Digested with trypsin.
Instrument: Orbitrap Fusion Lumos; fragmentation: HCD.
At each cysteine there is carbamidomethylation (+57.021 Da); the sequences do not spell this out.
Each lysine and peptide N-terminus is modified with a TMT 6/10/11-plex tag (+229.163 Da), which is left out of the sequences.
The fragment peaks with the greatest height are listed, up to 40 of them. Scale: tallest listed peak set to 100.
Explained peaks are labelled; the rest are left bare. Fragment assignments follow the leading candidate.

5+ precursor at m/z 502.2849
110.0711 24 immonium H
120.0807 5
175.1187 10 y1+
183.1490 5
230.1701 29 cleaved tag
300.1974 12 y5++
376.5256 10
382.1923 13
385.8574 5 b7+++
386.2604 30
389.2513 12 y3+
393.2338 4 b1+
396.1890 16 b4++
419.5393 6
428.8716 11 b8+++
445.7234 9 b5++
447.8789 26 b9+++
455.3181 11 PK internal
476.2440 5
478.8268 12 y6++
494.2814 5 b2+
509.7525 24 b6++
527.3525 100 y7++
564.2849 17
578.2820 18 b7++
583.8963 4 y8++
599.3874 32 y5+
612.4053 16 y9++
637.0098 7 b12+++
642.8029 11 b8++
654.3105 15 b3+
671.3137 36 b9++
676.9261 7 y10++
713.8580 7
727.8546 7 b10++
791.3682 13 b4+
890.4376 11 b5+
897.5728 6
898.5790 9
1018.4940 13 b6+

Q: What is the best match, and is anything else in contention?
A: YTCHVQHEGLPKPLTLR
Estimated confidence: very high, 99%

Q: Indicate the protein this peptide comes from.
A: HLA class I histocompatibility antigen, A alpha chain (HLA-A, P04439), residues 281 to 297; the same sequence is also encoded elsewhere (other genes: 1).

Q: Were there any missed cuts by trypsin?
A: Missed sites: 0.

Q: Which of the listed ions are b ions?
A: b1, b2, b3, b4, b5, b6, b7, b8, b9, b10 and b12.

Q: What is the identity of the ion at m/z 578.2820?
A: The peak at m/z 578.2820 is the ion b7++, which here means the first 7 residues (YTCHVQH), charge 2+.